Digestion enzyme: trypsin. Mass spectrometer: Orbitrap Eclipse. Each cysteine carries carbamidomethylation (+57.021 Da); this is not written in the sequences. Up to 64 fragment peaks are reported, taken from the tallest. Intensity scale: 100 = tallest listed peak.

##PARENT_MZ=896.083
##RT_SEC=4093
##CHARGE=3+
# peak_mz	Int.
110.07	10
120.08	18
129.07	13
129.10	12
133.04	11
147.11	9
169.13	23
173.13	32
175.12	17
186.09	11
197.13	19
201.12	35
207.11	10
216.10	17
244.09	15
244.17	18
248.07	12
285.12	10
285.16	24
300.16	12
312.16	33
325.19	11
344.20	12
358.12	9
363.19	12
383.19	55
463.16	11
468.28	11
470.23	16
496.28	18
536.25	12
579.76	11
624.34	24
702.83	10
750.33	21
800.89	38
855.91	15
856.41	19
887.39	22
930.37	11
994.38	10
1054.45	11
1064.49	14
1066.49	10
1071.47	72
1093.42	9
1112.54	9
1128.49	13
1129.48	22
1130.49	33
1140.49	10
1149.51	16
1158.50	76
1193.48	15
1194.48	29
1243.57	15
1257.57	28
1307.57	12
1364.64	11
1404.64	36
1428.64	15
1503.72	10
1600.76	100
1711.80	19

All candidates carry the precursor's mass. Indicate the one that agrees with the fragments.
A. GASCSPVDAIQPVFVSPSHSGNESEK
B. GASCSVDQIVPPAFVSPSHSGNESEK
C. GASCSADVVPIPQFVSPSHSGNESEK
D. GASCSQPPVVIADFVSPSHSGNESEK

Candidate A. Series b and y, matched ions: 18 for A, 15 for B, 15 for C and 15 for D.

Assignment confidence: confident, 99%
Annotation:
147.11: y1
363.19: y3
750.33: y7
887.39: y8
1071.47: y10
536.25: y10++
1158.50: y11
579.76: y11++
1257.57: y12
1404.64: y13
702.83: y13++
1503.72: y14
1600.76: y15
800.89: y15++
1112.54: y21++
129.07: b2
216.10: b3
463.16: b5
129.10: y1-H2O
1054.45: y10-NH3
1140.49: y11-H2O
1711.80: y16-NH3
855.91: y16-H2O++
856.41: y16-NH3++
358.12: b4-H2O
169.13: PV-CO internal
197.13: PV internal
244.09: NE internal
248.07: SC internal
300.16: DAI internal
312.16: PVD internal
325.19: QPV internal
344.20: PVF internal
383.19: PVDA internal
110.07: imm. H
120.08: imm. F
133.04: imm. C(cam)